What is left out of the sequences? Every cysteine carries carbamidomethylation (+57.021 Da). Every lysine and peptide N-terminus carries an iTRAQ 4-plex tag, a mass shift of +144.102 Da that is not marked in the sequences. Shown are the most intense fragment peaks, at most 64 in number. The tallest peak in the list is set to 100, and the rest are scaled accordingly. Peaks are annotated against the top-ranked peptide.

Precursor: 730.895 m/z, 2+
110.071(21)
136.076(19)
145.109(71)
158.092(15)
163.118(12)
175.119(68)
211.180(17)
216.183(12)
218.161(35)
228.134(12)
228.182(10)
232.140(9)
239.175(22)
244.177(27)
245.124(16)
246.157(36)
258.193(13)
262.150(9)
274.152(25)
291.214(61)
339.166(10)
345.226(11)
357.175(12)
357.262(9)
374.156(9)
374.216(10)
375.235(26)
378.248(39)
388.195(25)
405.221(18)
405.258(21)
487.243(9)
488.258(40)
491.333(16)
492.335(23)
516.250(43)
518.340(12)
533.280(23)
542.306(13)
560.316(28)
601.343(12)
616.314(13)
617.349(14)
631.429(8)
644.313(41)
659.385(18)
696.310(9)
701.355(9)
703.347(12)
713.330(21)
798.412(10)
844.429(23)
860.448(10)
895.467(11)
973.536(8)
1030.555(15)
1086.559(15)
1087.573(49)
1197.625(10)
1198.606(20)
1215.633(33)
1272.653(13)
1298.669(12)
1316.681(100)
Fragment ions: [(175.119, "y1"), (262.150, "y2"), (375.235, "y3"), (860.448, "y7"), (973.536, "y8"), (1030.555, "y9"), (1087.573, "y10"), (1215.633, "y11"), (246.157, "b1"), (374.216, "b2"), (488.258, "b4"), (601.343, "b5"), (844.429, "b7"), (1086.559, "b9"), (158.092, "y1-NH3"), (245.124, "y2-NH3"), (1197.625, "y11-H2O"), (1198.606, "y11-NH3"), (218.161, "a1"), (228.134, "int. GGL"), (339.166, "int. LEN-H2O"), (357.175, "int. LEN"), (145.109, "whole tag")]
Candidates:
- TQGGLENLELSR (prob. 0.99)
Mods: only the fixed ones | Chemical formula: C58[13C]3H105N18[15N]O22 | Calculated mass: 1459.7753 Da | Matched intensity: 40% | Bonds covered: 9 of 11 | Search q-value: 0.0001 | Protein match: ER membrane protein complex subunit 2 (Emc2, Q9CRD2) | Protein positions: 201-212 | Neutral mass: 1459.775 Da | Cleavage: one end was not made by the enzyme | Order not shown by the fragments: E6-N7, L8-E9

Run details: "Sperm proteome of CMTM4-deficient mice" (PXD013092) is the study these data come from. Sample from Mus musculus. Cleavage enzyme: trypsin. Acquired on Q Exactive.